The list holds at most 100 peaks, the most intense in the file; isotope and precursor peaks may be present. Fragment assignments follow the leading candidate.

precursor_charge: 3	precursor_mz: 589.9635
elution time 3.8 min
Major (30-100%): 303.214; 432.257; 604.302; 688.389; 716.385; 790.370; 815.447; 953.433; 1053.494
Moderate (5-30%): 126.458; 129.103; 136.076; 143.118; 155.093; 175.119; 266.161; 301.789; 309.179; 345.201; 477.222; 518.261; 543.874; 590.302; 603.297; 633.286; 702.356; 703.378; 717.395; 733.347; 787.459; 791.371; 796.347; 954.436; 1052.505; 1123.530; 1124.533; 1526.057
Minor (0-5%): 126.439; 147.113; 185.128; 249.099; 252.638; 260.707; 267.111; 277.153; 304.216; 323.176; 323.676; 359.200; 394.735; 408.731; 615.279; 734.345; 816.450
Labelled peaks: y1 at 175.119 | y2 at 303.214 | y3 at 432.257 | y5 at 604.302 | y6 at 733.347 | y7 at 790.370 | y8 at 953.433 | y8 2+ at 477.222 | y9 at 1052.505 | y10 at 1123.530 | b2 at 266.161 | b5 2+ at 323.176 | b6 at 716.385 | b7 at 815.447 | a6 at 688.389 | a7 at 787.459 | internal-IA at 185.128 | internal-EH-H2O at 249.099 | internal-EH at 267.111 | Y immonium at 136.076 | y2 M+1 at 304.216 | b6 M+1 at 717.395 | y6 M+1 at 734.345 | y7 M+1 at 791.371 | b7 M+1 at 816.450 | y8 M+1 at 954.436 | y10 M+1 at 1124.533
Possible identities:
1) HKEHIAVYGEGN[+0.9840]EKR [high]
Molecular formula: C76H118N24O25
Theoretical neutral mass: 1766.8700 Da
Species: Sordaria macrospora
Observed mass: 1766.869 Da
Stretches of unproven order: H1-K2, E3-I5, G11-N12

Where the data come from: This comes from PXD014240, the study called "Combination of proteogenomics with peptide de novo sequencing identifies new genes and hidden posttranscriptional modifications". Biological source: Sordaria macrospora. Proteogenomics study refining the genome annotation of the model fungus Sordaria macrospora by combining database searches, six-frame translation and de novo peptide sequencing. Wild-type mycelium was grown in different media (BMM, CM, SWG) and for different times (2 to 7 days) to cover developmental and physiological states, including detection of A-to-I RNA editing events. Recorded for this sample: strain: R19027 (wild type); genotype: wild type; genome: PRJNA391581; material: mycelium; time: 7 days; medium: BMM liquid medium; method: trypsin digestion, pH 8. Proteins were cut into peptides with trypsin.